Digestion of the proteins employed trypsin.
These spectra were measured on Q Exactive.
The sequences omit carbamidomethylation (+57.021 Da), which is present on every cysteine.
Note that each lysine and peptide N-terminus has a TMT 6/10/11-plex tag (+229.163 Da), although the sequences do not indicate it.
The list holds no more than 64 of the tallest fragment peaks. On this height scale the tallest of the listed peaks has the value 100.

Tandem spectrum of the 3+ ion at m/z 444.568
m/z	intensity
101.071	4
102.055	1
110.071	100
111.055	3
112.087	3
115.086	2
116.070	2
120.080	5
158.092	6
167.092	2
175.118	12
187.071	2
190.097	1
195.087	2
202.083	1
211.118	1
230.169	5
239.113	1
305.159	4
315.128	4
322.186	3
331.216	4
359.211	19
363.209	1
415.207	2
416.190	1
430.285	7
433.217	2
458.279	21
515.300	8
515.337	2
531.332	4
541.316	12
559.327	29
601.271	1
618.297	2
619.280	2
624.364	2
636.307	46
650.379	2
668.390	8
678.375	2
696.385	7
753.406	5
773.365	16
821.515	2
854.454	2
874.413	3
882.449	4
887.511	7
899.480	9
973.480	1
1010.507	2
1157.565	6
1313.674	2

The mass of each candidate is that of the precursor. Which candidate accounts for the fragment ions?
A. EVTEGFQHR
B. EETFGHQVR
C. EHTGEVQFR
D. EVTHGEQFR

D, peptide EVTHGEQFR.

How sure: 99%
Peak annotations: 101.071 = immonium Q, 102.055 = immonium E, 110.071 = immonium H, 112.087 = immonium R-NH3, 120.080 = immonium F, 158.092 = y1-NH3, 167.092 = HG-CO internal, 175.118 = y1, 187.071 = GE internal, 195.087 = HG internal, 211.118 = TH-CO internal, 230.169 = cleaved tag, 239.113 = TH internal, 305.159 = y2-NH3, 315.128 = GEQ internal, 322.186 = y2, 331.216 = a1, 359.211 = b1, 430.285 = a2, 433.217 = y3-NH3, 458.279 = b2, 531.332 = a3, 541.316 = b3-H2O, 559.327 = b3, 618.297 = y5-H2O, 619.280 = y5-NH3, 636.307 = y5, 668.390 = a4, 678.375 = b4-H2O, 696.385 = b4, 753.406 = b5, 773.365 = y6, 854.454 = a6, 874.413 = y7, 882.449 = b6, 973.480 = y8, 1010.507 = b7, 1157.565 = b8